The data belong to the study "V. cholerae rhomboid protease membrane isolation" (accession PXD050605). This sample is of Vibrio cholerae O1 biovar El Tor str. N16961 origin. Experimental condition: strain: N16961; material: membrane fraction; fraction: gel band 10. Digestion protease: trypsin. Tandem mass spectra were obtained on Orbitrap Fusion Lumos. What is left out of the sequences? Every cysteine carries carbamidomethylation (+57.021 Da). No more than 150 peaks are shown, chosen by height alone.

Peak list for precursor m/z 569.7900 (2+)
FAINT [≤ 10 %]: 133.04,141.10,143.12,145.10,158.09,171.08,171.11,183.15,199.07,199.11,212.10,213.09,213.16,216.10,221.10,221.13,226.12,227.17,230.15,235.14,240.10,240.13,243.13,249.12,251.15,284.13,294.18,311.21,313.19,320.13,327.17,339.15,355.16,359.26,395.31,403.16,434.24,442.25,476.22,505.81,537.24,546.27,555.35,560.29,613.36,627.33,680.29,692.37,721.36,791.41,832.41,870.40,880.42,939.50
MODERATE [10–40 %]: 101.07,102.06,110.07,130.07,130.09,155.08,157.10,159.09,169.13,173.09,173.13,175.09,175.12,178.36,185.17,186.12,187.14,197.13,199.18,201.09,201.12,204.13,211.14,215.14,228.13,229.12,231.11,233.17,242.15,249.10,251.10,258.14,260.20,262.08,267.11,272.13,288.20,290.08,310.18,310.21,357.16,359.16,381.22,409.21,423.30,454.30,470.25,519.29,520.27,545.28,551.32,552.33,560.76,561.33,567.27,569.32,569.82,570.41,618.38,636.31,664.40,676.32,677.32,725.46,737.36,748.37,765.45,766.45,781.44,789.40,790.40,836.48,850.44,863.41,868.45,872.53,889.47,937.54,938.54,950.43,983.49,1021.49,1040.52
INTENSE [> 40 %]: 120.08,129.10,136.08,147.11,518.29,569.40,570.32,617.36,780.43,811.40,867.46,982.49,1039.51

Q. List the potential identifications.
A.
- VGDSYVTELR (0.99)

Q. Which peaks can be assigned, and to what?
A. 129.10 a2, 1039.51 y9, 617.36 y5, 518.29 y4, 867.46 y7, 136.08 immonium Y, 780.43 y6, 982.49 y8, 175.12 y1, 1040.52 y9 isotope, 272.13 b3, 288.20 y2, 157.10 b2, 102.06 immonium E, 1021.49 y9-H2O, 359.16 b4, 781.44 y6 isotope, 983.49 y8 isotope, 434.24 y7++, 158.09 y1-NH3
Further peaks fit a co-eluting peptide: AETATLGIAYK (2+, m/z 569.31): 147.11 y1, 201.09 b2, 310.18 y2, 381.22 y3, 551.32 y5, 664.40 y6, 765.45 y7, 836.48 y8, 937.54 y9